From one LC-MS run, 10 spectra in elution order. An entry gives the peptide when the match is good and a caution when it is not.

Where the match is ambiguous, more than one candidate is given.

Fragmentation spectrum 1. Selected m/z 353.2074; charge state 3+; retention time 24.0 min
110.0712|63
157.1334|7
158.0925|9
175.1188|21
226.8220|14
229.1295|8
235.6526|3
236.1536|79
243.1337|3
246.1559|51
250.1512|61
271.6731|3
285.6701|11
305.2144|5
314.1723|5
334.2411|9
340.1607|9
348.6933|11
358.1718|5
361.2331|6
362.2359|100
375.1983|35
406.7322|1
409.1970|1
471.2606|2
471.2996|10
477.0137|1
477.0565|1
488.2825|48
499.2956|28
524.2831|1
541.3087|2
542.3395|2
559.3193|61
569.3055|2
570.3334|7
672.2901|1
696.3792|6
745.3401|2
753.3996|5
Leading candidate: (+304.21)-GHAIEAR
Estimated confidence: very high
Alternative assignments: none found
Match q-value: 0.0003
Species: Bdellovibrio bacteriovorus
Precursor neutral mass: 1056.600 Da
Ion assignments: H immonium = 110.07 | y1-NH3 = 158.09 | y1 = 175.12 | y2-NH3 = 229.13 | internal IE = 243.13 | y2 = 246.16 | b2²⁺ = 250.15 | b3²⁺ = 285.67 | intact tag = 305.21 | internal AIE = 314.17 | a1 = 334.24 | y6²⁺ = 348.69 | y3-NH3 = 358.17 | b1 = 362.24 | y3 = 375.20 | b5²⁺ = 406.73 | y4-NH3 = 471.26 | a2 = 471.30 | y4 = 488.28 | b2 = 499.30 | y5-H2O = 541.31 | a3 = 542.34 | y5 = 559.32 | b3 = 570.33 | y6 = 696.38

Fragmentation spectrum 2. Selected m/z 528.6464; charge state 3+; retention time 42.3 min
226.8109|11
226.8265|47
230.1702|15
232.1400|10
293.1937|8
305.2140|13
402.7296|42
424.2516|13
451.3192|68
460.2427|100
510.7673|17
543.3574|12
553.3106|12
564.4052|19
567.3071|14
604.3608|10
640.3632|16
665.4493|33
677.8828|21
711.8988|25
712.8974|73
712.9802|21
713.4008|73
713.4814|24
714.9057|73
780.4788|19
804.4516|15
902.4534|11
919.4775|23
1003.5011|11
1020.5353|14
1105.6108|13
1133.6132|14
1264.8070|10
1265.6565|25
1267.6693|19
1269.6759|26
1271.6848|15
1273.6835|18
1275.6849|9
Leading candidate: (+304.21)-RVEDDTIK(+304.21)
Estimated confidence: very high
Alternative assignments: none found
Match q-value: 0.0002
Species: Bdellovibrio bacteriovorus
Precursor neutral mass: 1582.917 Da
Ion assignments: intact tag = 305.21 | b4²⁺ = 402.73 | y1 = 451.32 | b5²⁺ = 460.24 | b6²⁺ = 510.77 | b2-NH3 = 543.36 | y7-H2O²⁺ = 553.31 | y2 = 564.41 | b7²⁺ = 567.31 | y3 = 665.45 | y4 = 780.48 | b4 = 804.45 | b5-NH3 = 902.45 | b5 = 919.48 | b6-NH3 = 1003.50 | b6 = 1020.54 | y7-H2O = 1105.61 | b7 = 1133.61

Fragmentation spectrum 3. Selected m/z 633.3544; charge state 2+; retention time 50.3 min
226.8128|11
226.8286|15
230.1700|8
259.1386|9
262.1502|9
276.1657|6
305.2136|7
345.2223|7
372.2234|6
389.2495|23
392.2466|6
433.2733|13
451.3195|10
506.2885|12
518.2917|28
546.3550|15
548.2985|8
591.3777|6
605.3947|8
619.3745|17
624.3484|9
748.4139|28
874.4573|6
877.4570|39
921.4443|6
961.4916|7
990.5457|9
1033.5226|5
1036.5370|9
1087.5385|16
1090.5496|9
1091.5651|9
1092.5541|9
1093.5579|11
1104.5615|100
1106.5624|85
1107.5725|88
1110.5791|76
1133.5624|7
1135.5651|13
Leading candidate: (+304.21)-SNLEELTR
Estimated confidence: moderate
Alternative assignments: (+304.21)-SNIEELTR [very low]
Precursor neutral mass: 1264.694 Da
Ion assignments (best match): y2-NH3 = 259.14 | y2 = 276.17 | intact tag = 305.21 | y3-NH3 = 372.22 | y3 = 389.25 | b1 = 392.25 | b2 = 506.29 | y4 = 518.29 | a3 = 591.38 | b3 = 619.37 | prec-H2O²⁺ = 624.35 | b4 = 748.41 | y7 = 874.46 | b5 = 877.46 | b6 = 990.55

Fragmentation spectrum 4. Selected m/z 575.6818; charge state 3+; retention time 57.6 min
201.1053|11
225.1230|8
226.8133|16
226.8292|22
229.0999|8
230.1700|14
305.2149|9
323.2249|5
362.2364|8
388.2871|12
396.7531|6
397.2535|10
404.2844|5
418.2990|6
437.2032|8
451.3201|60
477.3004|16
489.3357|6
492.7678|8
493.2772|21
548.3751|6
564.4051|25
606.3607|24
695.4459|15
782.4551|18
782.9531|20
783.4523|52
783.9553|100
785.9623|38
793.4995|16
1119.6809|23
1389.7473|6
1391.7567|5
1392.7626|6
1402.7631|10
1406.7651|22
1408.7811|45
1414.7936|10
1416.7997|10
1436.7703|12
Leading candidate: (+304.21)-GMLPTNK(+304.21)LSR
Estimated confidence: high
Alternative assignments: none found
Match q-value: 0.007
Species: Bdellovibrio bacteriovorus
Precursor neutral mass: 1724.024 Da
Ion assignments: intact tag = 305.21 | b1 = 362.24 | b2 = 493.28 | b3 = 606.36 | y7 = 1119.68

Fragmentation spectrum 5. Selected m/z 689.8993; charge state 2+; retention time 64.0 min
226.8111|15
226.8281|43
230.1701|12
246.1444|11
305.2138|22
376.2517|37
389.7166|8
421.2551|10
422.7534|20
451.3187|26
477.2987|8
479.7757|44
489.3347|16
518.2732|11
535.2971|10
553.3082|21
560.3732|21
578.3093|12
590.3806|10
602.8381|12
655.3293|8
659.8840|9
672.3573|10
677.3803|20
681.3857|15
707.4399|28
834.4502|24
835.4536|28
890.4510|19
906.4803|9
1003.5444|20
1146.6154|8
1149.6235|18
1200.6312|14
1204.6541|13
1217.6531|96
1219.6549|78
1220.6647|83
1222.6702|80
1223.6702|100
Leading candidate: (+304.21)-ALAFHNFVR
Estimated confidence: very high
Alternative assignments: none found
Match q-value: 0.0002
Species: Bdellovibrio bacteriovorus
Precursor neutral mass: 1377.784 Da
Ion assignments: intact tag = 305.21 | b1 = 376.25 | y3 = 421.26 | b5²⁺ = 422.75 | b6²⁺ = 479.78 | b2 = 489.33 | y4-NH3 = 518.27 | y4 = 535.30 | b7²⁺ = 553.31 | b3 = 560.37 | b8²⁺ = 602.84 | y5-NH3 = 655.33 | y5 = 672.36 | prec-NH3²⁺ = 681.39 | b4 = 707.44 | y8 = 1003.54

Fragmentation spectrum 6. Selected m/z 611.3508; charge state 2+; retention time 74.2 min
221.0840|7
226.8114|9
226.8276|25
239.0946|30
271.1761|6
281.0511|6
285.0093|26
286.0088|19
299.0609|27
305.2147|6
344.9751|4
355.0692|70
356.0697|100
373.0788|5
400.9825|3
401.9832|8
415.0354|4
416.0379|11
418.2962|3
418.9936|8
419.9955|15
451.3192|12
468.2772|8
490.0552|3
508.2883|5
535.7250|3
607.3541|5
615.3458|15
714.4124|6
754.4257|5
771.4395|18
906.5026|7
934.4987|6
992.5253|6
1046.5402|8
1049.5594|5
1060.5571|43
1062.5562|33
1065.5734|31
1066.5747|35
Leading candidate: (+304.21)-YFVGYLR
Estimated confidence: high
Alternative assignments: none found
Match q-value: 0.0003
Species: Bdellovibrio bacteriovorus
Precursor neutral mass: 1220.687 Da
Ion assignments: y2-NH3 = 271.18 | intact tag = 305.21 | b1 = 468.28 | y4 = 508.29 | y5 = 607.35 | b2 = 615.35 | b3 = 714.41 | y6 = 754.43 | b4 = 771.44 | a5 = 906.50 | b5 = 934.50

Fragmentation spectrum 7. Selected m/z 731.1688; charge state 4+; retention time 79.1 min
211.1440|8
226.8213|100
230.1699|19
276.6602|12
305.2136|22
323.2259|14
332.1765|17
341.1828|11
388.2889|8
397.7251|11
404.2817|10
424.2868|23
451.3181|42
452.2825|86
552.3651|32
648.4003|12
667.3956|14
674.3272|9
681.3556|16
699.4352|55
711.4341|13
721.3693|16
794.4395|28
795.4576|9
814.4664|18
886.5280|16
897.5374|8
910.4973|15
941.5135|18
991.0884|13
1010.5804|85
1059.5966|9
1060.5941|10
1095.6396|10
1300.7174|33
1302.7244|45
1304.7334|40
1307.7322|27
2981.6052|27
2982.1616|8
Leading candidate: (+304.21)-M(+15.99)TQLFPLNEK(+304.21)PSLSPYK(+304.21)
Estimated confidence: high
Alternative assignments: none found
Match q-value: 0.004
Species: Bdellovibrio bacteriovorus
Precursor neutral mass: 2920.646 Da
Ion assignments: intact tag = 305.21 | y1 = 451.32 | b3 = 681.36 | y3 = 711.43 | b4 = 794.44 | b5 = 941.51 | y12²⁺ = 991.09 | y7 = 1095.64

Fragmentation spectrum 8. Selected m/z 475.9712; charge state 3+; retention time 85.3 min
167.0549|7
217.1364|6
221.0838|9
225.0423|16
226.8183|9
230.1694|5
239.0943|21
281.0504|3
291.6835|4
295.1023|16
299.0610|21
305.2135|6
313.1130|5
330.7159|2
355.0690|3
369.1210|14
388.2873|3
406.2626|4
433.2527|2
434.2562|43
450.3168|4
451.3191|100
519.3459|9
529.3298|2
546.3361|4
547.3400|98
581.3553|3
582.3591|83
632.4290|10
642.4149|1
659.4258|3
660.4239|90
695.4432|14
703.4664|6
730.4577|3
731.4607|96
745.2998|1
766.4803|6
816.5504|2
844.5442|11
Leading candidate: (+304.21)-ELLALMK(+304.21)
Estimated confidence: very high
Alternative assignments: none found
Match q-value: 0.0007
Species: Bdellovibrio bacteriovorus
Precursor neutral mass: 1424.892 Da
Ion assignments: y2²⁺ = 291.68 | intact tag = 305.21 | a1 = 406.26 | b1 = 434.26 | y1 = 451.32 | a2 = 519.35 | b2-H2O = 529.33 | b2 = 547.34 | y2 = 582.36 | a3 = 632.43 | b3-H2O = 642.41 | b3 = 660.42 | y3 = 695.44 | a4 = 703.47 | b4 = 731.46 | y4 = 766.48 | a5 = 816.55 | b5 = 844.54

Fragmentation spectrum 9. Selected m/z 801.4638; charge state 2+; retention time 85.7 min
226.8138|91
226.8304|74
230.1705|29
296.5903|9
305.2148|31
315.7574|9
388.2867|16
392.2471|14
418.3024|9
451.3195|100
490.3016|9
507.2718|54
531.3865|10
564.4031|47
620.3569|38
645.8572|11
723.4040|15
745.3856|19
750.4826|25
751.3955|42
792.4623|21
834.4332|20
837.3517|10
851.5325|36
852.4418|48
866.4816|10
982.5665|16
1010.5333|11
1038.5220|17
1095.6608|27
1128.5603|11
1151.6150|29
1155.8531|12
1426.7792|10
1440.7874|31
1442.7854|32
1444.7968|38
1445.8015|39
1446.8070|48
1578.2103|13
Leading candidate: (+304.21)-SDLMTWLK(+304.21)
Estimated confidence: very high
Alternative assignments: none found
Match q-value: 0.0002
Species: Bdellovibrio bacteriovorus
Precursor neutral mass: 1600.913 Da
Ion assignments: intact tag = 305.21 | b1 = 392.25 | y1 = 451.32 | b2 = 507.27 | y2 = 564.40 | b3 = 620.36 | a4 = 723.40 | y3 = 750.48 | b4 = 751.40 | prec-H2O²⁺ = 792.46 | b5-H2O = 834.43 | y4 = 851.53 | b5 = 852.44 | y5 = 982.57 | a6 = 1010.53 | b6 = 1038.52 | y6 = 1095.66 | b7 = 1151.62

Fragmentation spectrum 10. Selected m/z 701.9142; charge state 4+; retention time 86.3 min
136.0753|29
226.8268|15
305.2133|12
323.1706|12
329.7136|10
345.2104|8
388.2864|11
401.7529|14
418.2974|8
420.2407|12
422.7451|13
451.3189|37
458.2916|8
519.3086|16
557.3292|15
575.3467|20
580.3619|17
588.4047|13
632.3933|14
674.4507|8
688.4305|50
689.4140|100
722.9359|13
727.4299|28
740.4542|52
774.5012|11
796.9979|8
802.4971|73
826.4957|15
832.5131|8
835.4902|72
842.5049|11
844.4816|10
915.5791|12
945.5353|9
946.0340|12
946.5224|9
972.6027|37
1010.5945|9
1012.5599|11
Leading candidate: (+304.21)-DVLGLLGYPQK(+304.21)GEVFEK(+304.21)
Estimated confidence: very high
Alternative assignments: none found
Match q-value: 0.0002
Species: Bdellovibrio bacteriovorus
Precursor neutral mass: 2803.628 Da
Ion assignments: Y immonium = 136.08 | intact tag = 305.21 | b1 = 420.24 | y1 = 451.32 | b2 = 519.31 | y9³⁺ = 557.33 | y2 = 580.36 | b3 = 632.39 | b4 = 689.41 | y7²⁺ = 722.94 | y3 = 727.43 | a5 = 774.50 | b5 = 802.50 | y4 = 826.50 | y9²⁺ = 835.49 | internal PQK(+304.21)GE = 844.48 | b6 = 915.58 | y11²⁺ = 945.54 | y11²⁺ M+1 = 946.03 | b7 = 972.60 | y6 = 1012.56

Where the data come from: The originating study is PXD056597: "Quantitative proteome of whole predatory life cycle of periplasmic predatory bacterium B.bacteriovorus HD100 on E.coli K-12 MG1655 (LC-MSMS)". Species sampled: Bdellovibrio bacteriovorus HD100. Cell pellets boiled in SDS/DTT, SP3 cleanup, trypsin digestion, TMTpro 18-plex labelling with pooled reference, high-pH reversed-phase prefractionation into 9 pools, nano-LC C18 DDA on Orbitrap with HCD. The sample: strain: HD100 and K-12 MG1655; material: cell pellet; genotype: wild type; medium: Ca/HEPES buffer. The protein sample was treated with trypsin for digestion. Spectra were acquired on Orbitrap Fusion Lumos.